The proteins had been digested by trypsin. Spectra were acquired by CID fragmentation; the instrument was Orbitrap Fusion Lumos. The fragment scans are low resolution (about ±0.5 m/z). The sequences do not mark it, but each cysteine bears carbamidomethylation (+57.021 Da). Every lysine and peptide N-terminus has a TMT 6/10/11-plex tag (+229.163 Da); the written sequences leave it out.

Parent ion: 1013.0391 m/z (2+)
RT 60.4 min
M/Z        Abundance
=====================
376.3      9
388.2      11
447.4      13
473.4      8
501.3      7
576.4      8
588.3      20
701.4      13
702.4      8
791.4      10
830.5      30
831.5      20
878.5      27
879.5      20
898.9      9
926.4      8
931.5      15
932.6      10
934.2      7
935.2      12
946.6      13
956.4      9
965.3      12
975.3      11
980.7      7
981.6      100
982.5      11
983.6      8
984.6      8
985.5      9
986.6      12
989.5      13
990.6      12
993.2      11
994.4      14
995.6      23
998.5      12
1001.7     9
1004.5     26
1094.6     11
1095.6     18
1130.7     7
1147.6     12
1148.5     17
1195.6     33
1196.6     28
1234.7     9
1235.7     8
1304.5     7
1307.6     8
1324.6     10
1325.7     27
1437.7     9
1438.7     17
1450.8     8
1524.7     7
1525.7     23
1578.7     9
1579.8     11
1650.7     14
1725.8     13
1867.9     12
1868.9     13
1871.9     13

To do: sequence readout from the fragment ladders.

With m/z 1013.0391 and charge 2+, the precursor has a neutral mass of 2024.064 Da.

y series, reading in from the C-terminus, initial value water plus a proton (19.018):
y1 376.3: +357.3 = K(+229.16)
y2 447.4: +71.1 = A
y3 576.4: +129.0 = E
y5 791.4: +215.0 = a gap consistent with N + T, or Q + S
y6 878.5: +87.1 = S
y8 1094.6: +216.1 = a gap consistent with D + T, or E + S
y9 1195.6: +101.0 = T
y10 1324.6: +129.0 = E
y11 1437.7: +113.1 = L/I
y12 1524.7: +87.0 = S
Gap from the last y ion to MH+: 500.4 = a gap consistent with D + R, after taking off the terminal +229.16

Reading the b ions from the N-terminus, with a proton (1.007) as the start:
b2 388.2: +387.2 = a gap consistent with A + S, or G + T, after taking off the terminal +229.16
b3 501.3: +113.1 = L/I
b4 588.3: +87.0 = S
b5 701.4: +113.1 = L/I
b6 830.5: +129.1 = E
b7 931.5: +101.0 = T
b9 1147.6: +216.1 = a gap consistent with D + T, or E + S
b10 1234.7: +87.1 = S
b ion 1578.7: +344.0 = residues not identified by this step
MH+ less water exceeds the last b ion by 428.4, corresponding to a gap consistent with A + K(+229.16)

Sequence with mass gaps: [gap 387.2]LSLET[gap 216.1]S[gap 215.0]EAK. Leu and Ile weigh the same, so both are written L.

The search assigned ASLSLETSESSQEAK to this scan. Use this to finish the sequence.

387.2: (tmt)-AS, 387.232 by calculation
216.1: SE, 216.075 by calculation
215.0: SQ, 215.091 by calculation
Whole peptide: calculated 2024.068 Da, measured 2024.064.

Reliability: 99%
Fragment ions:
1195.6: y9
830.5: b6
1196.6: y9 M+1
878.5: y6
588.3: b4
879.5: y6 M+1
831.5: b6 M+1
931.5: b7
701.4: b5
989.5: y7-H2O
447.4: y2
1147.6: b9
1094.6: y8
388.2: b2
1324.6: y10
932.6: b7 M+1
791.4: y5
376.3: y1
1234.7: b10
1437.7: y11
1578.7: b13
576.4: y3
1235.7: b10 M+1
1307.6: y10-NH3
473.4: a3
1130.7: b9-NH3
1304.5: b11-NH3
1524.7: y12
501.3: b3